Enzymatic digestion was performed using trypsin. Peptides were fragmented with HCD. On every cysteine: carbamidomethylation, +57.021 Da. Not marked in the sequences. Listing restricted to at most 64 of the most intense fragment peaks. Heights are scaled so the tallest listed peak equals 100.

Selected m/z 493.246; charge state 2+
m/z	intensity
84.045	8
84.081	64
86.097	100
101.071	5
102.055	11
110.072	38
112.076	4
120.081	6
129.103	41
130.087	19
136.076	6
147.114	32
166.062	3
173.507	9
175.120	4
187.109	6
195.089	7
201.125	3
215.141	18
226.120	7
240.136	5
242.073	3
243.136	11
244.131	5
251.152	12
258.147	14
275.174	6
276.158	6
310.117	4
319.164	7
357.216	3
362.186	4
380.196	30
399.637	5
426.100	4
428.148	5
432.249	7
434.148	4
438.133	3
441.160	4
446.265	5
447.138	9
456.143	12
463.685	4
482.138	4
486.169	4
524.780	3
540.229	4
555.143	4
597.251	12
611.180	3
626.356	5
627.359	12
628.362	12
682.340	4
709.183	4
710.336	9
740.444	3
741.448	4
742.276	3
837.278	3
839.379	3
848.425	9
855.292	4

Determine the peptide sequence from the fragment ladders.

The 2+ precursor at m/z 493.246 corresponds to a neutral mass of 984.477 Da.

Starting from water plus a proton (19.018), the y series reads from the C-terminus:
y1 147.114: +128.096 = K
y2 276.158: +129.044 = E
y4 446.265: +170.107 = a gap (could be A + V, or G + L/I, in either order)
y? 848.425: +402.160 = a gap that this step does not resolve
MH+ - last y ion: 137.06 = H

b series | from N-terminus | start H+ (1.007):
b2 195.089: +194.082 = a gap (could be G + H, in either order)
b3 310.117: +115.028 = D
b4 441.160: +131.043 = M
b5 540.229: +99.069 = V
b6 597.251: +57.022 = G
b7 710.336: +113.085 = L/I
b8 839.379: +129.043 = E
The whole peptide (MH+ - H2O) lies 128.10 above the last b ion, matching K

Between the cleavages of b 195.089 and y 848.425, by the precursor mass: 57.02 = G

Sequence matched: HGDMVGLEK (theoretical mass 984.470 Da). The masses do not tell L from I, so that choice is not read from the ladders.

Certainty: 0.99
Ions assigned: immonium E-18 84.045; immonium K-17 84.081; immonium L/I 86.097; immonium E 102.055; immonium H 110.072; y1-18 129.103; y1-17 130.087; y1 147.114; b2 195.089; y2-18 258.147; y2 276.158; b3 310.117; b4 441.160; y4 446.265; b5 540.229; b6 597.251; a7 682.340; b7 710.336; b8 839.379; y8 848.425